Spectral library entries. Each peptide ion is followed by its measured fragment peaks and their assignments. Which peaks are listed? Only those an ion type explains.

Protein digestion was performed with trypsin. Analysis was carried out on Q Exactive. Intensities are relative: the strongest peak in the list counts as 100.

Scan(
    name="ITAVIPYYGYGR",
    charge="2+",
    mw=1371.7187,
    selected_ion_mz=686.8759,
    ions=[(158.094,24,"y1-NH3+"),(197.133,30,"b2-H2O+"),(215.144,15,"b2+"),(254.154,6,"internal TAV-H2O"),(268.172,45,"b3-H2O+"),(272.163,10,"internal TAV"),(286.181,47,"b3+"),(310.217,8,"internal VIP"),(357.257,20,"a4+"),(385.253,35,"b4+"),(452.230,16,"y4+"),(498.338,9,"b5+"),(598.268,7,"y5-NH3+"),(615.298,6,"y5+"),(858.391,8,"y7-NH3+"),(875.415,100,"y7+")]
)
Certainty: very high, 99%